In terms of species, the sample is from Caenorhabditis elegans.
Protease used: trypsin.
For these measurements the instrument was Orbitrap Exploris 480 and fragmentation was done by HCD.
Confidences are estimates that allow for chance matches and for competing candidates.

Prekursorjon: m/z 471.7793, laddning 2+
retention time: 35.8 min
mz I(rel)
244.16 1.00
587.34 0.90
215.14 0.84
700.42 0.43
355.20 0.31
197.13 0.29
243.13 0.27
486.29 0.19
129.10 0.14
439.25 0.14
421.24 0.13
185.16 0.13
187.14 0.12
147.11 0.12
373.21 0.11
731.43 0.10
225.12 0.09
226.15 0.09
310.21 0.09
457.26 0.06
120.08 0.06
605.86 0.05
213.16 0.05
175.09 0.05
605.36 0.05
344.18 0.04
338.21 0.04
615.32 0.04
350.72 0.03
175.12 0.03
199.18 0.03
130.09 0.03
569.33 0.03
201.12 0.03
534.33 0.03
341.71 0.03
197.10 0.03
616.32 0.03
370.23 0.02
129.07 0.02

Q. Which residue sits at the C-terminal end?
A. K, that is, lysine.

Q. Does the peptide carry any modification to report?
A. No, there is none to report.

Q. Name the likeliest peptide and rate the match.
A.
1. ELITLEPK (99%)

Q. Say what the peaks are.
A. 129.10 y1-H2O; 130.09 y1-NH3; 147.11 y1; 215.14 a2; 225.12 b2-H2O; 226.15 y2-H2O; 243.13 b2; 244.16 y2; 338.21 b3-H2O; 341.71 y6-H2O^2+; 344.18 int TLE; 350.72 y6^2+; 355.20 y3-H2O; 373.21 y3; 439.25 b4-H2O; 457.26 b4; 486.29 y4; 569.33 y5-H2O; 587.34 y5; 700.42 y6

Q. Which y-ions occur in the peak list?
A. y1, y2, y3, y4, y5 and y6.